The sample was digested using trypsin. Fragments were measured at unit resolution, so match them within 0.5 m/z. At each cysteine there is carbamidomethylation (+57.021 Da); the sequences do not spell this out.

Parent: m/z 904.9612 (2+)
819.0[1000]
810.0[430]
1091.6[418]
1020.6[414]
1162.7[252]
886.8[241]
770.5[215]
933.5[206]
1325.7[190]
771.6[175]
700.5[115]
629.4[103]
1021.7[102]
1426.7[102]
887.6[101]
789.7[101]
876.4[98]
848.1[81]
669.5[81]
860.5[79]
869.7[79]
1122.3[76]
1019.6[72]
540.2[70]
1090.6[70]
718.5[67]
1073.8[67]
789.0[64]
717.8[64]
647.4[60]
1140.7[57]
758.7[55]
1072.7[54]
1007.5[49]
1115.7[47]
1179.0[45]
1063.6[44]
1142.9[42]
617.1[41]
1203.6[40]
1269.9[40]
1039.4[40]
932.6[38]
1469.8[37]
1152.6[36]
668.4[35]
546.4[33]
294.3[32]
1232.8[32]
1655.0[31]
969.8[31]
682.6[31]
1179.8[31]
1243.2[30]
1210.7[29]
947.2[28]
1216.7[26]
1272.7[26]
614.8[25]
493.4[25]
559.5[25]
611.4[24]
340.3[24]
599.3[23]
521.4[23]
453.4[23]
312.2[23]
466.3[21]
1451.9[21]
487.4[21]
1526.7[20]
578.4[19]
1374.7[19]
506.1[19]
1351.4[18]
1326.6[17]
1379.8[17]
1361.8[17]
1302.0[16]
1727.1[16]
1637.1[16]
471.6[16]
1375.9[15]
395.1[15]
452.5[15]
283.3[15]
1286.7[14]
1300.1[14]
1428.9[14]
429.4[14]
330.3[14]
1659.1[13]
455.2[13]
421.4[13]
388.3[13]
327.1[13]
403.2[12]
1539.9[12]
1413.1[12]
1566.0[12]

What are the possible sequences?
ATPLTYAASYTESLGGAK[Label:13C(6)15N(2)]
Confidence: 0.99

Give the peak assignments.
283.3 (y3), 340.3 (y4), 453.4 (y5), 669.5 (y7), 770.5 (y8), 933.5 (y9), 1020.6 (y10), 1091.6 (y11), 546.4 (y11++), 1162.7 (y12), 1325.7 (y13), 1426.7 (y14), 819.0 (y16++), 869.7 (y17++), 647.4 (b6), 718.5 (b7), 876.4 (b9), 1140.7 (b11), 1469.8 (b14), 1526.7 (b15), 1655.0 (b17), 1073.8 (y11-H2O), 810.0 (y16-H2O++), 466.3 (b5-H2O), 629.4 (b6-H2O), 700.5 (b7-H2O), 1451.9 (b14-H2O), 1021.7 (y10 isotope), 1326.6 (y13 isotope)

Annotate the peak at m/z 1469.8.
That peak, m/z 1469.8, is b14: the first 14 residues (ATPLTYAASYTESL), charge 1+.